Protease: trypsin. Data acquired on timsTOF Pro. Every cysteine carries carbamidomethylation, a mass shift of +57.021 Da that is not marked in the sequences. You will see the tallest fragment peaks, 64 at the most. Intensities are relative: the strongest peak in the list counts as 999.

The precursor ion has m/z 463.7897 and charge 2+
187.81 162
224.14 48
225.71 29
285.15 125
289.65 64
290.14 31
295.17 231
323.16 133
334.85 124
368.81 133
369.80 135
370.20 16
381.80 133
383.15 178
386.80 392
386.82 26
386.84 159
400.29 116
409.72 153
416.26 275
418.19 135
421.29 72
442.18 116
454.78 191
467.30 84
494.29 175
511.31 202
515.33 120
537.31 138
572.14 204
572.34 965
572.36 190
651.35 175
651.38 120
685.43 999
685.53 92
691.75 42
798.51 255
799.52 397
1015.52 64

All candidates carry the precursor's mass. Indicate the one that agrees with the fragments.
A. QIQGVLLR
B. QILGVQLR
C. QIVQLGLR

(B)
Series b and y, matched ions: 2 for A, 6 for B and 2 for C.

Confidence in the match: 99%
Labelled peaks:
y3: 416.26
y4: 515.33
y5: 572.34
y6: 685.43
y7: 798.51
b5: 511.31
b2-18: 224.14
b5-17: 494.29
parent-18^2: 454.78